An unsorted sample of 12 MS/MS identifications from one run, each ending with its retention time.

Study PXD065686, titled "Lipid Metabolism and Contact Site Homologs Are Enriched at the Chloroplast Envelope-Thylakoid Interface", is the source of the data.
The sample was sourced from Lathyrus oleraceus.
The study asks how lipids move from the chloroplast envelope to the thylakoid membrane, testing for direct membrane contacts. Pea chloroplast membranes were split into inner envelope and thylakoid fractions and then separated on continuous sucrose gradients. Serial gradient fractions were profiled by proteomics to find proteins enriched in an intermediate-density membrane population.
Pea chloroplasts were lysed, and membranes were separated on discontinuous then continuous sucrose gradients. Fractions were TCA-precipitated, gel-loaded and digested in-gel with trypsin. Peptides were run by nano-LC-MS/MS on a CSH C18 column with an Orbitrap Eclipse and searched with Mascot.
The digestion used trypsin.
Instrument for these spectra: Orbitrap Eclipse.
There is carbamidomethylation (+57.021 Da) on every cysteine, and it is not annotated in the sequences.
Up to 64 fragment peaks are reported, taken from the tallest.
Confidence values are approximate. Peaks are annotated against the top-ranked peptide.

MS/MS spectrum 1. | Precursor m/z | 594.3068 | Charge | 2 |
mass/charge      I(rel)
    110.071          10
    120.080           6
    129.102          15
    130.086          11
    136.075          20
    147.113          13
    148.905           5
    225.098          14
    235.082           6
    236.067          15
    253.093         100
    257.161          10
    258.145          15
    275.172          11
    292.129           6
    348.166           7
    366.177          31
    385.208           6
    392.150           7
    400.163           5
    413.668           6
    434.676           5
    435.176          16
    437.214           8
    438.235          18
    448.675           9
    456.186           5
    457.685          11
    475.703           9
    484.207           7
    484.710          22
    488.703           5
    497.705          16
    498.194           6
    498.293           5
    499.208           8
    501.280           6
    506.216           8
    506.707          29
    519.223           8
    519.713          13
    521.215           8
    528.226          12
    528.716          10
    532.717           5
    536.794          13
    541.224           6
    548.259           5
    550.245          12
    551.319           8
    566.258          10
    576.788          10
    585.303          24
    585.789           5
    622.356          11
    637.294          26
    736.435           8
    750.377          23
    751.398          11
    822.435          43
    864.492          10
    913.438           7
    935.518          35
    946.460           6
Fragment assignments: imm H 110.07, y1-H2O 129.10, y1-NH3 130.09, imm Y 136.08, y1 147.11, a2 225.10, b2-H2O 235.08, b2 253.09, y2-H2O 257.16, y2-NH3 258.15, y2 275.17, int YQ 292.13, b3-H2O 348.17, b3 366.18, int LAEA 385.21, b4 437.21, y3 438.24, y9^2 536.79, y4 551.32, b5 566.26, precursor-H2O^2 585.30, precursor-NH3^2 585.79, y5 622.36, b6 637.29, b7 750.38, y6 751.40, y7 822.44, b8 913.44, y8 935.52
Candidate: DHLAEALYQK (prob. 0.99)
Eluted at 33.7 min

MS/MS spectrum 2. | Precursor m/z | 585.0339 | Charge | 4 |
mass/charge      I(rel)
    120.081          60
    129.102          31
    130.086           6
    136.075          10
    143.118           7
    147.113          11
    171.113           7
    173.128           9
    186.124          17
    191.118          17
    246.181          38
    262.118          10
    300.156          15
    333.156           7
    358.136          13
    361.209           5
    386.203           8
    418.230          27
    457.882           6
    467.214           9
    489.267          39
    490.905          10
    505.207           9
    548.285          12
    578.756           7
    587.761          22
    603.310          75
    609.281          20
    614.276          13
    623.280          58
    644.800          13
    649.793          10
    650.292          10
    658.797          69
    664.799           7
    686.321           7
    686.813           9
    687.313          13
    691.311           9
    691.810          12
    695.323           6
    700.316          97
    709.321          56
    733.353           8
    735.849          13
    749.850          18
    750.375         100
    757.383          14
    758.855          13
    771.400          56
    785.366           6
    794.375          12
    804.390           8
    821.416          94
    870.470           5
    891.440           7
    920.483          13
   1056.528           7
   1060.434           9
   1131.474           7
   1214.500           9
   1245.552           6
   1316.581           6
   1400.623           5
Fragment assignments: imm F 120.08, y1-H2O 129.10, y1-NH3 130.09, imm Y 136.08, int VA-CO 143.12, y1 147.11, int VA 171.11, b2 186.12, y2 246.18, int FN 262.12, int AFN 333.16, int NAGD 358.14, y3 361.21, y4 418.23, y5 489.27, b11-H2O^2 578.76, b11^2 587.76, y6 603.31, b12-H2O^2 614.28, b12^2 623.28, b13-H2O^2 649.79, b13-H2O^2 M+1 650.29, b13^2 658.80, b14-H2O^2 700.32, b14^2 709.32, y7-NH3 733.35, b15-H2O^2 749.85, y7 750.38, b15^2 758.86, b16-H2O^2 785.37, b16^2 794.38, y8-NH3 804.39, y8 821.42, y9 920.48, b12 1245.55, b13 1316.58
Candidate: GKYDLDHNSSGAATVAFNAGDVK (prob. 0.99)
Eluted at 53.1 min

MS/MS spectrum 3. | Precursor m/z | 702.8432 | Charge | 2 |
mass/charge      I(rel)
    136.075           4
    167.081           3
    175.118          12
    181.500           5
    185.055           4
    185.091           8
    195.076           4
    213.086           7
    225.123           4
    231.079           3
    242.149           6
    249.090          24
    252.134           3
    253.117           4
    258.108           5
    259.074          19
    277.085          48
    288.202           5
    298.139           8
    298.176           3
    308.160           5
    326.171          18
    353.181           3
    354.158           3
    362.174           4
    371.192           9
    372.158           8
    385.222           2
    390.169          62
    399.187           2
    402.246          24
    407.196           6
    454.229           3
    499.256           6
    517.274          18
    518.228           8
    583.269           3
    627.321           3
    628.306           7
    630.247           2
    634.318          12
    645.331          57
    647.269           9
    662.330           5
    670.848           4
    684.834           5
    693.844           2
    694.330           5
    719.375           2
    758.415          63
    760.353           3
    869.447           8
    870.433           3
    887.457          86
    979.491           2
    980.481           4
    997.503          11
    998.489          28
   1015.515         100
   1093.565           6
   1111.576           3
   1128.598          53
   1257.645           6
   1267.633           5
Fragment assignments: y1 175.12, b2-CH4SO 213.09, int LQ 242.15, a2 249.09, int QE 258.11, b2-H2O 259.07, b2 277.09, y2 288.20, b3-CH4SO 326.17, int ELQ-H2O 353.18, a3 362.17, int ELQ 371.19, b3-H2O 372.16, y3-NH3 385.22, b3 390.17, y3 402.25, b4-CH4SO 454.23, y4-H2O 499.26, y4 517.27, b4 518.23, b5-CH4SO 583.27, y5-H2O 627.32, y5-NH3 628.31, b5-NH3 630.25, y5 645.33, b5 647.27, precursor-NH3^2 694.33, y6 758.42, b6 760.35, y7-H2O 869.45, y7-NH3 870.43, y7 887.46, y8-H2O 997.50, y8-NH3 998.49, y8 1015.52, y9-NH3 1111.58, y9 1128.60, y10 1257.65
Candidate: M[Oxidation]ELQEIQDNIR (prob. 0.99)
Eluted at 51.2 min

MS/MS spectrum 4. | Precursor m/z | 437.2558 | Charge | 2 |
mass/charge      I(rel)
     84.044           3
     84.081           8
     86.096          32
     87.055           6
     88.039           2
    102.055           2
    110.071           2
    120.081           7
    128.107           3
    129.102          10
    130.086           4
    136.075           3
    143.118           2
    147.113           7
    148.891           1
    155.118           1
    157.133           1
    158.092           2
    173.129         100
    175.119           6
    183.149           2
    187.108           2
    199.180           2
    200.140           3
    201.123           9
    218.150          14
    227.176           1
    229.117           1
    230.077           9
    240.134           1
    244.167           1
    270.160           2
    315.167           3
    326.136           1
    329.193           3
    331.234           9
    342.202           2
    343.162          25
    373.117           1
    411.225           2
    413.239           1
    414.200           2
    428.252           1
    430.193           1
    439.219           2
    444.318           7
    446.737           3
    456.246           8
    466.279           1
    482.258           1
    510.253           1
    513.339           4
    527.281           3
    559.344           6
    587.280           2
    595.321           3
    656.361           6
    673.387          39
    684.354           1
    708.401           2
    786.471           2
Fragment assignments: imm K-NH3 84.08, imm L/I 86.10, imm N 87.06, imm D 88.04, y1-H2O 129.10, y1-NH3 130.09, y1 147.11, a2 173.13, int LL-CO 199.18, y2-H2O 200.14, b2 201.12, y2 218.15, int LL 227.18, int DL 229.12, int ND 230.08, b3 315.17, y3 331.23, int DLL 342.20, int LND 343.16, int DLLA 413.24, precursor-H2O^2 428.25, b4 430.19, y4 444.32, int LNDL 456.25, y5 559.34, b6 656.36, y6 673.39, y7 786.47
Candidate: SLNDLLAK (prob. 0.99)
Eluted at 52.9 min

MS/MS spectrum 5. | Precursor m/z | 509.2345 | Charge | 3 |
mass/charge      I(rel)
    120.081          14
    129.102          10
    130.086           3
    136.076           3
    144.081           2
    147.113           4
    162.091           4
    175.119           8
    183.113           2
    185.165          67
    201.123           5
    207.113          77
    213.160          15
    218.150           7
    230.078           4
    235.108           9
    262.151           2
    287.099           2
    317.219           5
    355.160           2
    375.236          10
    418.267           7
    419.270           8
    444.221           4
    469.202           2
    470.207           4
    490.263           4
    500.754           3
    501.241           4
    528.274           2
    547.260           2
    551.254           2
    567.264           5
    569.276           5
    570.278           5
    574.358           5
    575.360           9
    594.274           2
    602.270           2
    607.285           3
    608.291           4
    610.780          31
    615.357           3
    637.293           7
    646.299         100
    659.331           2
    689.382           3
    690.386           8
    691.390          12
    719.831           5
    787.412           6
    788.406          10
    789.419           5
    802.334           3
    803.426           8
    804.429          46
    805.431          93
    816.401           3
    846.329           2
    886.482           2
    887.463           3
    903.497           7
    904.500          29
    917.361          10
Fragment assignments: imm F 120.08, y1 175.12, a2 207.11, b2 235.11, y2 262.15, y3 375.24, y4 490.26, y8-NH3^2 501.24, y9^2 567.26, y10-NH3^2 602.27, y10^2 610.78, y11-H2O^2 637.29, y11^2 646.30, y12^2 719.83
Candidate: SFASDQERDDISR (prob. 0.99)
Eluted at 23.2 min

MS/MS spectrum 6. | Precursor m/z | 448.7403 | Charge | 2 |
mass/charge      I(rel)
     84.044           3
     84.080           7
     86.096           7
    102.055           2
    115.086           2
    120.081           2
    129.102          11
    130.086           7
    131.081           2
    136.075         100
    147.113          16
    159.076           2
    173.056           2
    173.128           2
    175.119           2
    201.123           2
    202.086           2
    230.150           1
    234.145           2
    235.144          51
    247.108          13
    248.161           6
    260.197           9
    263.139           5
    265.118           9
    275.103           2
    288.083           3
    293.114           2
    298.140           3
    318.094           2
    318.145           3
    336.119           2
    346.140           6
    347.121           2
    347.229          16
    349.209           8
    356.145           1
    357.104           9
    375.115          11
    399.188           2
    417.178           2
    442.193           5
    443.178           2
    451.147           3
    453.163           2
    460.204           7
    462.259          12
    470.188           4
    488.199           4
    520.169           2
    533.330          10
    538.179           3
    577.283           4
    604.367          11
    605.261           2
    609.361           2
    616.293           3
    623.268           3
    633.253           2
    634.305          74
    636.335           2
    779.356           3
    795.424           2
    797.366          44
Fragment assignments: imm E-H2O 84.04, imm K-NH3 84.08, imm L/I 86.10, imm E 102.06, y1-H2O 129.10, y1-NH3 130.09, a2 131.08, imm Y 136.08, y1 147.11, b2 159.08, y2 234.15, y3 347.23, y5 609.36, y7 795.42
Candidate: TGEYVISK (prob. 0.90); EYAALTTK (prob. 0.05)
Different peptides fit this precursor.
Probably mixed in: VYGDDSLK, 2+, precursor 448.72. Ions: y2 260.20, b2 263.14, y4 462.26, y5 577.28, y6 634.31, y7 797.37
Eluted at 21.5 min

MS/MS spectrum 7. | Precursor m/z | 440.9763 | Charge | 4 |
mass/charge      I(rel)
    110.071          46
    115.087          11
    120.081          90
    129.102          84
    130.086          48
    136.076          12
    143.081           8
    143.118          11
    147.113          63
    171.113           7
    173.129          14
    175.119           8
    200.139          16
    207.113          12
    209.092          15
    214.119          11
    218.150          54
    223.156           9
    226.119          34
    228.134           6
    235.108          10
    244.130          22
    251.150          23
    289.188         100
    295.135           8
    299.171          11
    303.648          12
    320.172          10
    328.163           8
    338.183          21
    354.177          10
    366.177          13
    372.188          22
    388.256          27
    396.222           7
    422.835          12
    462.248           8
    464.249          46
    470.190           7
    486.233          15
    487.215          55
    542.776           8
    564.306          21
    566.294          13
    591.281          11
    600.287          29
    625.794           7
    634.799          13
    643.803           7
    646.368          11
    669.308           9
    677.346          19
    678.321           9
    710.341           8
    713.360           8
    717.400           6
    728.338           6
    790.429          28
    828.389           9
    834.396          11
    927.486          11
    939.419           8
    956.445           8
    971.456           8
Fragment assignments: imm H 110.07, int AA-CO 115.09, imm F 120.08, y1-H2O 129.10, y1-NH3 130.09, int AA 143.08, int VA-CO 143.12, y1 147.11, int VA 171.11, y2-H2O 200.14, y2 218.15, int IH-CO 223.16, b2-H2O 226.12, b4-H2O^2 235.11, b2 244.13, int IH 251.15, y3 289.19, int SIH-H2O 320.17, int SIH 338.18, b3-H2O 354.18, int HLD 366.18, b3 372.19, y4 388.26, y9^2 464.25, b4-NH3 470.19, b8^2 486.23, b4 487.22, b9^2 542.78, y11^2 564.31, b10-H2O^2 591.28, b10^2 600.29, b11-H2O^2 634.80, b11^2 643.80, y7 677.35, b12-H2O^2 678.32, b13-NH3^2 728.34, y8 790.43, b7 834.40, y9 927.49, b8 971.46
Candidate: DKQDFSIHLDSSVAAK (prob. 0.99)
Eluted at 53.4 min

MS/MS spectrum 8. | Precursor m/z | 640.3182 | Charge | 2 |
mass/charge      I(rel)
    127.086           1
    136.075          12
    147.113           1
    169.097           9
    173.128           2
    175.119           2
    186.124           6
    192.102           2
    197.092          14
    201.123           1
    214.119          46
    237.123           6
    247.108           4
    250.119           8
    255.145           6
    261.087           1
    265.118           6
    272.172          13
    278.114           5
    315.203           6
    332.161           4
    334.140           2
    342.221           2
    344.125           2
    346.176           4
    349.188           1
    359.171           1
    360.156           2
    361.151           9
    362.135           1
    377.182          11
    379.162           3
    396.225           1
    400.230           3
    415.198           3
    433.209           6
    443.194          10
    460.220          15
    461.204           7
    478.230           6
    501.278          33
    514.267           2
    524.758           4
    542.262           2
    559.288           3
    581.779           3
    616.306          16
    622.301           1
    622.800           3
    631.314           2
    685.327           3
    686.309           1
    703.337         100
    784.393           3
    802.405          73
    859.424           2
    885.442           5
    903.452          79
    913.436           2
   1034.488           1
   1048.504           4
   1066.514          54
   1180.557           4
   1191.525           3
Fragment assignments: imm Y 136.08, int TV-CO 173.13, y1 175.12, a2 186.12, b2-NH3 197.09, int TV 201.12, b2 214.12, int YT-CO 237.12, int YT-H2O 247.11, int NY-CO 250.12, y2-NH3 255.15, int YT 265.12, y2 272.17, int NY 278.11, a3 349.19, b3-H2O 359.17, b3-NH3 360.16, int NYT-H2O 361.15, b3 377.18, int NYT 379.16, y3 400.23, b4-H2O 460.22, b4-NH3 461.20, b4 478.23, y4 501.28, y9-H2O^2 524.76, b5-H2O 559.29, y10-H2O^2 581.78, y5 616.31, precursor-H2O^2 631.31, y6-H2O 685.33, y6-NH3 686.31, y6 703.34, y7-H2O 784.39, y7 802.41, y8-H2O 885.44, y8 903.45, y9-H2O 1048.50, y9 1066.51, y10 1180.56
Candidate: VNYTVSDTQPR (prob. 0.99)
Eluted at 26.8 min

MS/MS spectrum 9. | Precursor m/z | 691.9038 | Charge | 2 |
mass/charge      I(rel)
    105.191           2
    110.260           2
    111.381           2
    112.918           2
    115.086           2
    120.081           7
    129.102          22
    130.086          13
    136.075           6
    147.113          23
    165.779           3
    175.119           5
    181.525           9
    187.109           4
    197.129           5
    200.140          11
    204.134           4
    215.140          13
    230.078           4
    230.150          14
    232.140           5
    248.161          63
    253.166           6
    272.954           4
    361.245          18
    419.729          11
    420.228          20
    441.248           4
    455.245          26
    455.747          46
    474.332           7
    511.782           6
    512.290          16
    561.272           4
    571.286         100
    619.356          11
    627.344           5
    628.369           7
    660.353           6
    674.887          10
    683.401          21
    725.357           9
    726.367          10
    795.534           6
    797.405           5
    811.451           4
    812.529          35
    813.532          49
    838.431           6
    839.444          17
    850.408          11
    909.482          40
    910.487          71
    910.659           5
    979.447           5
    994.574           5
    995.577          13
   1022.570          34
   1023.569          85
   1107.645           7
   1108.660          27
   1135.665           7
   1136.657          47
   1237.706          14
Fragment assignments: y1-H2O 129.10, y1-NH3 130.09, y1 147.11, int IT-H2O 197.13, int IT 215.14, y2-H2O 230.15, y2 248.16, b2-NH3 253.17, y3 361.25, b8^2 419.73, b9^2 455.25, y4 474.33, b10^2 511.78, b5 571.29, precursor-NH3^2 683.40, b7 725.36, y8 812.53, b8 838.43, b9 909.48, a10 994.57, b10 1022.57, b11 1135.67
Candidate: LRGEDPGLALITK (prob. 0.99)
Eluted at 57.2 min

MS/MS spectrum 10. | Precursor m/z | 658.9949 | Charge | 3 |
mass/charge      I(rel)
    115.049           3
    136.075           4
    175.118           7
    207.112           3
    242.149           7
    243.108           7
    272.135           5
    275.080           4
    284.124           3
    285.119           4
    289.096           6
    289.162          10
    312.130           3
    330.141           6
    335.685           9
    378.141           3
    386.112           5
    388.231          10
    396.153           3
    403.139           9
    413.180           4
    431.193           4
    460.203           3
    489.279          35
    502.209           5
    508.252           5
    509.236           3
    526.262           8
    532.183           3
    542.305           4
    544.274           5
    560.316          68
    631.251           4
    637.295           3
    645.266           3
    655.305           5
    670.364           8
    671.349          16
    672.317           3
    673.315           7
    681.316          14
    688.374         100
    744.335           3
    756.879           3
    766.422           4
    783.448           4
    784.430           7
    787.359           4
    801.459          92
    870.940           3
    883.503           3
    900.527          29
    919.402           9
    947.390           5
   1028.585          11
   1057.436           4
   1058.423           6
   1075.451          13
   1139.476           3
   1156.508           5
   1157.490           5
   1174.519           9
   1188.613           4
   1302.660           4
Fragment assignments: b2 115.05, y1 175.12, int LQ 242.15, b3 243.11, y2-NH3 272.14, int NC 275.08, int CQ 289.10, y2 289.16, b4-H2O 312.13, b4 330.14, y6-H2O^2 335.69, y3 388.23, int NCQ 403.14, b5-H2O 413.18, b5 431.19, y4 489.28, int NCQV 502.21, b6-H2O 526.26, int ENCQ 532.18, y5-H2O 542.31, b6 544.27, y5 560.32, b7-H2O 655.31, y6-H2O 670.36, y6-NH3 671.35, b7 673.32, y6 688.37, y7-H2O 783.45, y7-NH3 784.43, b8 787.36, y7 801.46, y8-NH3 883.50, y8 900.53, b9 947.39, y9 1028.59, b10-H2O 1057.44, b10-NH3 1058.42, b10 1075.45, b11-H2O 1156.51, b11-NH3 1157.49, b11 1174.52, y10 1188.61, y11 1302.66
Candidate: GGQSTLENCQVLQATVNR (prob. 0.99)
Eluted at 59.2 min

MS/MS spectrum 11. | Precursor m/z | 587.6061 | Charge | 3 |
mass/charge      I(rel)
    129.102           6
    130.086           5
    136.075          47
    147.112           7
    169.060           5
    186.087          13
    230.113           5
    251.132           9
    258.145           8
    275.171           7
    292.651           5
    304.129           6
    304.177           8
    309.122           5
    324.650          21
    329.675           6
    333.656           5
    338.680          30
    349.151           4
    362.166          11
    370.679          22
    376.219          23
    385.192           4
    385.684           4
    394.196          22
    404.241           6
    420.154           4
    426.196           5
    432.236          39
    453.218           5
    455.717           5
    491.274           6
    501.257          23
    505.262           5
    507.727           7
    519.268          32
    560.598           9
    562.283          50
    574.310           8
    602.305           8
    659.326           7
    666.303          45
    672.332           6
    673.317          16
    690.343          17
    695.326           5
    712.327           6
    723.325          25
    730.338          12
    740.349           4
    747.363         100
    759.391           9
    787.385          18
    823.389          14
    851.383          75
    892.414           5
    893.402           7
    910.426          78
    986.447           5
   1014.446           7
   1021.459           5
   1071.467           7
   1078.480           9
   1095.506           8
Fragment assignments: y1-H2O 129.10, y1-NH3 130.09, imm Y 136.08, y1 147.11, int GQ 186.09, int TQ 230.11, b4-H2O^2 251.13, y2-NH3 258.15, y2 275.17, b2 304.18, b5-H2O^2 324.65, b5^2 333.66, int GQY 349.15, b6^2 362.17, y3 376.22, a3 404.24, int QSM[Oxidation]G 420.15, b7^2 426.20, b3 432.24, y8^2 455.72, a4 491.27, b4-H2O 501.26, y4 505.26, b8^2 507.73, b4 519.27, y5 562.28, b5-CH4SO 602.31, b6-CH4SO 659.33, b5 666.30, y6-H2O 672.33, y6-NH3 673.32, y6 690.34, a6 695.33, b6 723.33, y7-NH3 730.34, y7 747.36, b7-CH4SO 787.39, a7 823.39, b7 851.38, y8-H2O 892.41, y8-NH3 893.40, y8 910.43, a8 986.45, b8 1014.45, y9-NH3 1021.46, b9 1071.47, y10-NH3 1078.48, y10 1095.51
Candidate: RFQSM[Oxidation]GQYGQGETQK (prob. 0.99)
Eluted at 14.4 min

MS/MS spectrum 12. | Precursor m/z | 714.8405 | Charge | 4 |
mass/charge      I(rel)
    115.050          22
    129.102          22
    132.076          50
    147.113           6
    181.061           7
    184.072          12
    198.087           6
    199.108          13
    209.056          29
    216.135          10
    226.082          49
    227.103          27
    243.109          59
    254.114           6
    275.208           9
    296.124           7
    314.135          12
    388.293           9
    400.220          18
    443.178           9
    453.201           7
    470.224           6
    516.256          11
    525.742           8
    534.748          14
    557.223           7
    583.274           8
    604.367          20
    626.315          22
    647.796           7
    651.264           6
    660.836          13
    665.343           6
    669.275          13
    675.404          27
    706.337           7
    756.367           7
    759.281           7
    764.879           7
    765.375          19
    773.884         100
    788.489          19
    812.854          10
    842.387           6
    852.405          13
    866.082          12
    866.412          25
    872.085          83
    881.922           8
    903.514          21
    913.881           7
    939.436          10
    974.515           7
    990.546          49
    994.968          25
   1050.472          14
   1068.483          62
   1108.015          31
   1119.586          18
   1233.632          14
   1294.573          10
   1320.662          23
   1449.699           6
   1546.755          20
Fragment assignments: y1-H2O 129.10, y1 147.11, int PE-CO 199.11, int SK 216.14, b2-NH3 226.08, int PE 227.10, b2 243.11, y2 275.21, int PES-H2O 296.12, int PES 314.14, y3 388.29, int PSSK 400.22, int EPES 443.18, int PEPE 453.20, y14^3 516.26, int PESNE 557.22, y5 604.37, int PSSKPE 626.32, y12^2 660.84, int PEPESE 669.28, y6 675.40, y14-H2O^2 764.88, y14-NH3^2 765.38, y14^2 773.88, y7 788.49, y24^3 872.09, y16^2 881.92, y8 903.51, y9 990.55, y18^2 994.97, y20^2 1108.02, y10 1119.59, y11 1233.63, y12 1320.66, y13 1449.70, y14 1546.76
Candidate: NQPSSKPEPESEPESNESDLASELKK (prob. 0.99)
Eluted at 42.5 min